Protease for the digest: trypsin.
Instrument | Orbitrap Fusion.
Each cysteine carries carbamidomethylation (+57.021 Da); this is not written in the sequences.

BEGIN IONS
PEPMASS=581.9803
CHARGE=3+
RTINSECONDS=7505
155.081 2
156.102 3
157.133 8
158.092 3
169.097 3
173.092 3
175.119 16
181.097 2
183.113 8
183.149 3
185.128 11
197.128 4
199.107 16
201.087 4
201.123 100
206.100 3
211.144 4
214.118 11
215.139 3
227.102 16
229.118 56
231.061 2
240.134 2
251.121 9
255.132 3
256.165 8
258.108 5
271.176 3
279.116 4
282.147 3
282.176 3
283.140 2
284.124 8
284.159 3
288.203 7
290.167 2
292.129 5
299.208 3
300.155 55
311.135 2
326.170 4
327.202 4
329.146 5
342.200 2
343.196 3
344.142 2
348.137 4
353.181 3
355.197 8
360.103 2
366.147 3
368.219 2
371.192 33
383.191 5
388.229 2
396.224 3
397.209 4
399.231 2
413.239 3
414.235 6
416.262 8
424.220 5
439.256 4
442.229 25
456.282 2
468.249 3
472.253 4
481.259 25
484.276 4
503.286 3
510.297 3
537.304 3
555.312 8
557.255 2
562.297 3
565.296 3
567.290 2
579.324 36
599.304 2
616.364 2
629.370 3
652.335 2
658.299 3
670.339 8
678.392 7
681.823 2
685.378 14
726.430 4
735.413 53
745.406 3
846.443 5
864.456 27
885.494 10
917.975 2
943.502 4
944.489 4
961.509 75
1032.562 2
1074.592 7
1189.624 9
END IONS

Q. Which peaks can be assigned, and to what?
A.
  201.123 a2
  961.509 y8
  229.118 b2
  300.155 b3
  735.413 y6
  579.324 y4
  371.192 b4
  864.456 y7
  481.259 y8²⁺
  442.229 b5
  175.119 y1
  227.102 internal-PE
  199.107 internal-PE-CO
  214.118 internal-AAA
  185.128 internal-LA
  1189.624 y10
  284.124 internal-PEG
  555.312 b6
  670.339 b7
  416.262 y3
  256.165 internal-LAA
  157.133 internal-LA-CO
  288.203 y2
  678.392 y5
  1074.592 y9
  414.235 a5
  424.220 b5-H2O
  292.129 internal-YQ
  846.443 y7-H2O
  383.191 internal-PEGV
  211.144 internal-LP
  439.256 internal-LDLP
  472.253 y8-H2O²⁺
  397.209 internal-LPEG
  944.489 y8-NH3
  327.202 internal-LAAA
  326.170 internal-DLP
  943.502 y8-H2O
  271.176 y2-NH3
  158.092 y1-NH3
  353.181 b4-H2O
  183.149 internal-LP-CO
  343.196 a4
  282.147 b3-H2O
  562.297 y4-NH3
  413.239 internal-ALDL
  537.304 b6-H2O
  399.231 y3-NH3
  290.167 y4²⁺
  342.200 internal-LDL
  652.335 b7-H2O

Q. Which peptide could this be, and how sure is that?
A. {"DLAAALDLPEGVYQLR": 0.99}

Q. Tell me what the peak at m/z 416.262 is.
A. m/z: 416.262 | Ion: y3 | Description: the last 3 residues (QLR), charge 1+

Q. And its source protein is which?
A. Phosphomannomutase (SPO0938, Q5LUW4, Ruegeria pomeroyi), residues 70 to 85.

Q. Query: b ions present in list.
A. b2, b3, b4, b5, b6 and b7.